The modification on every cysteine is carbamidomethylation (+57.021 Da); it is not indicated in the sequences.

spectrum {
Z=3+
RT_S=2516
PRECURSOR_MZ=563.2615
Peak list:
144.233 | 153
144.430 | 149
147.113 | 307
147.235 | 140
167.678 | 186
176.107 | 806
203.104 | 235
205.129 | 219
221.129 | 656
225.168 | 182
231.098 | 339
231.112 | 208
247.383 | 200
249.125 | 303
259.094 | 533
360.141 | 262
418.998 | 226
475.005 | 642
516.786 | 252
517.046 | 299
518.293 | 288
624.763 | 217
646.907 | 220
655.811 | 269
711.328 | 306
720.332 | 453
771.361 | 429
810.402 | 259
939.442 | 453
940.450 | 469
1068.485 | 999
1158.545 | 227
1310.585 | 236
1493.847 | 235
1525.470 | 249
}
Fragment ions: [(147.113, "y1"), (518.293, "y4"), (810.402, "y6"), (939.442, "y7"), (1068.485, "y8"), (655.811, "y10(2+)"), (720.332, "y11(2+)"), (249.125, "b2"), (711.328, "y11-H2O(2+)"), (231.112, "b2-H2O"), (221.129, "a2"), (203.104, "internal TE-CO"), (231.098, "internal TE"), (259.094, "internal EE"), (360.141, "internal TEE"), (940.450, "y7 13C")]
Possible sequences:
1. FTEEIEEYEKNEK, very strong
Modifications: none; Formula: C74H110N16O29; Precursor mass error: +0.1 ppm; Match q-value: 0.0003; Taxon: Plasmodium berghei; Precursor neutral mass: 1686.763 Da; Order taken from the database: F1-T2, E4-I5, Y8-E9, K10-E12

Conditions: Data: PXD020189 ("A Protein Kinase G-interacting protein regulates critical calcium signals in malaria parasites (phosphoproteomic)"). Species sampled: Plasmodium berghei ANKA. Sample conditions: strain: ANKA. Protein digestion was performed with trypsin. Source instrument: Orbitrap Fusion Lumos.